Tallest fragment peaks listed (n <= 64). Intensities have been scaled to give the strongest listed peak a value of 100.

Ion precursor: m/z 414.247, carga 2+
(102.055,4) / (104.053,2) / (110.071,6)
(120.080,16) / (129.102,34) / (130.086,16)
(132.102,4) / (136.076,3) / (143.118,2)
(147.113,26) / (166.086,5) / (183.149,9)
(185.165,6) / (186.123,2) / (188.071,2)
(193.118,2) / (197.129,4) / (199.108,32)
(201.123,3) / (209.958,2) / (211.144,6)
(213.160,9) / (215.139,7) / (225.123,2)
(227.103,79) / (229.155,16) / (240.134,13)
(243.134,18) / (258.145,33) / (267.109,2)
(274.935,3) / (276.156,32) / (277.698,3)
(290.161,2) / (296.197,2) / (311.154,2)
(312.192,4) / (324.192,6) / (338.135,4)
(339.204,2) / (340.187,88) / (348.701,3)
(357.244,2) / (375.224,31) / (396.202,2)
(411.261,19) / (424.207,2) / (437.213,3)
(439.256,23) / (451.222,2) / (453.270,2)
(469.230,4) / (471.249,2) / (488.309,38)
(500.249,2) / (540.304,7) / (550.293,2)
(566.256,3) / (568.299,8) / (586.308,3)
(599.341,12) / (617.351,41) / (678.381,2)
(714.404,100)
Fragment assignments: 147.11 = y1 +K, 276.16 = y2 +E, 375.22 = y3 +V, 488.31 = y4 +L, 617.35 = y5 +E, 714.40 = y6 +P, 211.14 = b2 +LP, 340.19 = b3 +E, 453.27 = b4 +L, 129.10 = y1-H2O, 130.09 = y1-NH3, 258.15 = y2-H2O, 599.34 = y5-H2O, 348.70 = y6-H2O++, 183.15 = a2, 312.19 = a3, 185.17 = internal-LV-CO, 199.11 = internal-PE-CO, 213.16 = internal-LV, 215.14 = internal-EL-CO, 225.12 = internal-EL-H2O, 227.10 = internal-PE, 243.13 = internal-EL, 439.26 = internal-PELV, 471.25 = internal-ELVE, 568.30 = internal-PELVE, 102.06 = immonium E
First choice: LPELVEK
Reliability: 99%
Modifications: none
Chemical formula: C38H66N8O12
Theoretical neutral mass: 826.4800 Da
Backbone bonds with an ion: 6 of 6
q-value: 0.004
Cleavage: one end was not made by the enzyme
Residues whose order the peaks leave open: none

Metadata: Species of origin: Caenorhabditis elegans. Sample details: strain: syp-4::ha(ie29); gfp::cosa-1(meIs8); genotype: HA-tagged SYP-4, GFP-tagged COSA-1; material: meiotic nuclei from germline; time: young adult (48 hours after L1); medium: peptone-enriched nematode growth medium with E. coli OP50; treatment: bait: anti-HA antibody (SYP-4::HA); extract: anti-HA immunoprecipitation, in-gel digestion. The digestion used chymotrypsin.